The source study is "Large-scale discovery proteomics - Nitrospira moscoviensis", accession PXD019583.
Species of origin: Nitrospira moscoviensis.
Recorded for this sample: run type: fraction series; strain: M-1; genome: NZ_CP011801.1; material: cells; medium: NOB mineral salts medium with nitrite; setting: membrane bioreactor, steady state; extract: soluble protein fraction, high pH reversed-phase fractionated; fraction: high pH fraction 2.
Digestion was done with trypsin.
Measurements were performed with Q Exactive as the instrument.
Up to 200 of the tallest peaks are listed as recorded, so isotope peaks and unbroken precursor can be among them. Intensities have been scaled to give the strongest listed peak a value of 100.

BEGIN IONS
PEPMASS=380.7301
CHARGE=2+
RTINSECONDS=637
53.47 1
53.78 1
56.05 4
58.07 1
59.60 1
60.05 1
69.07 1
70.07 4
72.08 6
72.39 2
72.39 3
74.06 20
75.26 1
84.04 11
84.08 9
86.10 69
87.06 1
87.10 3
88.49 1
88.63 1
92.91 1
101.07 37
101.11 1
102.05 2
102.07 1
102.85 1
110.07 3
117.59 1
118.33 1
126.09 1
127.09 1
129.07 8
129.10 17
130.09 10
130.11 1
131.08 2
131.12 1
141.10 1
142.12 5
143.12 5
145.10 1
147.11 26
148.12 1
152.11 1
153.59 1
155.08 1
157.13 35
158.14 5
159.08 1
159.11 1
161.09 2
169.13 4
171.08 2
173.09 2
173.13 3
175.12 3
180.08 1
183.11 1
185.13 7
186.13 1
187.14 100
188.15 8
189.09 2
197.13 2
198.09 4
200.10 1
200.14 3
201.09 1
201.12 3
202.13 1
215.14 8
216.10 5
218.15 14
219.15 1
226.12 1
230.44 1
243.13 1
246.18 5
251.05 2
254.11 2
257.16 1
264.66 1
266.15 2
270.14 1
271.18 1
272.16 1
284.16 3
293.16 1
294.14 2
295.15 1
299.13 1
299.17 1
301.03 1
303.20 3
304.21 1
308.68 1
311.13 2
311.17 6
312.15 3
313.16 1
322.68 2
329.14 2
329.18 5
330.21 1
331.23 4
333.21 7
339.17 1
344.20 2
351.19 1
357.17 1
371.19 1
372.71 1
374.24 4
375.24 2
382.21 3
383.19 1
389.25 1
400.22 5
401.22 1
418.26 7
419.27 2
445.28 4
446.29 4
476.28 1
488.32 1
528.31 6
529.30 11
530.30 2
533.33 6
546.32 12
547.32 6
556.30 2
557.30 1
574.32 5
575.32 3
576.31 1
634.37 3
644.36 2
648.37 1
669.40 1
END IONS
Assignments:
147.11 → y1
218.15 → y2
331.23 → y3
418.26 → y4
546.32 → y5
330.21 → y6^2+
215.14 → b2
129.10 → y1-H2O
130.09 → y1-NH3
200.14 → y2-H2O
201.12 → y2-NH3
528.31 → y5-H2O
529.30 → y5-NH3
264.66 → y5-H2O^2+
197.13 → b2-H2O
74.06 → a1
187.14 → a2
157.13 → int. IA-CO
185.13 → int. IA
198.09 → int. QS-H2O
216.10 → int. QS
272.16 → int. SIA
311.17 → int. IQS-H2O
329.18 → int. IQS
400.22 → int. QSIA
60.05 → immonium S
84.04 → immonium Q-NH3
84.08 → immonium K-NH3
86.10 → immonium L/I
101.07 → immonium Q
101.11 → immonium K
87.10 → immonium L/I M+1
102.07 → immonium Q M+1
130.11 → y1-H2O M+1
148.12 → y1 M+1
158.14 → int. IA-CO M+1
186.13 → int. IA M+1
188.15 → a2 M+1
202.13 → y2-NH3 M+1
219.15 → y2 M+1
401.22 → int. QSIA M+1
419.27 → y4 M+1
530.30 → y5-NH3 M+1
547.32 → y5 M+1
Best hit: TIQSIAK
Confidence: very high, 99%
PTMs: none; Elemental formula: C33H61N9O11; Monoisotopic mass: 759.4491 Da; Intensity explained: 72%; Cleavages seen: 6 of 6; Neutral mass: 759.446 Da; Residues the ladder does not order: none